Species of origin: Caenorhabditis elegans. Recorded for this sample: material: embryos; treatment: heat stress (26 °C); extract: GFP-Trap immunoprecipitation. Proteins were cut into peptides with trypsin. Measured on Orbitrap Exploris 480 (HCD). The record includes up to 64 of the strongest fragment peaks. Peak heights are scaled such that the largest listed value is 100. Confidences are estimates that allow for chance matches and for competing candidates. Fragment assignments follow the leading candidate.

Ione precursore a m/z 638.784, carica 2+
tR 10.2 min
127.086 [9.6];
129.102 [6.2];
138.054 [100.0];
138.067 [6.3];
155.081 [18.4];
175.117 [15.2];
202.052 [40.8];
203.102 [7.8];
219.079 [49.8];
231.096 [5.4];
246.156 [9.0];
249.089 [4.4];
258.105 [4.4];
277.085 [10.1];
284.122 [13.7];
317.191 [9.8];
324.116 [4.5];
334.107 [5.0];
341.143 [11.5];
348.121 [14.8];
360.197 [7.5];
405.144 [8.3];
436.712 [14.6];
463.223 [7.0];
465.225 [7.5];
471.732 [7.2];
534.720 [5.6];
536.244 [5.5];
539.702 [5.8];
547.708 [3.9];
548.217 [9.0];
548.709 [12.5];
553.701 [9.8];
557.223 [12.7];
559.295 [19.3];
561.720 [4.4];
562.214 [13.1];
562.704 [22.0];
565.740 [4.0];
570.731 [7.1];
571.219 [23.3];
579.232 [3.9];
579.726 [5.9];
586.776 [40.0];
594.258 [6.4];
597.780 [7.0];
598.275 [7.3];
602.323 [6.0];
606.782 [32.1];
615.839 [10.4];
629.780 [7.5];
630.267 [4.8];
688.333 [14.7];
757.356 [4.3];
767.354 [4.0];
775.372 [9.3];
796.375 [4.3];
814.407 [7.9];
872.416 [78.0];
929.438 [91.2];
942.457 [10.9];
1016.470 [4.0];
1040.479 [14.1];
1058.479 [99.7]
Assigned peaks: b2-CH4SO (155.081) | y1 (175.117) | b2 (219.079) | y2 (246.156) | int. M[+15.9949]E-CO (249.089) | int. M[+15.9949]E (277.085) | b3-CH4SO (284.122) | y3 (317.191) | int. M[+15.9949]EG (334.107) | b4-CH4SO (341.143) | b3 (348.121) | b4 (405.144) | y8 2+ (436.712) | y9 2+ (465.225) | y5 (559.295) | b6-H2O (571.219) | y11-H2O 2+ (594.258) | precursor-CH4SO 2+ (606.782) | precursor-H2O 2+ (629.780) | precursor-NH3 2+ (630.267) | y6 (688.333) | y7-H2O (757.356) | y7 (775.372) | y8 (872.416) | y9 (929.438) | y10-H2O (1040.479) | y10 (1058.479)
Best hit: AM[+15.9949]EGPSENQAAR
Assignment confidence: almost certain
Alternatives: n/a
Elemental formula: C49H81N17O21S; Calculated mass: 1275.5514 Da; Share of listed intensity explained: 58%; Bond coverage: 9 of 11; Neutral mass: 1275.553 Da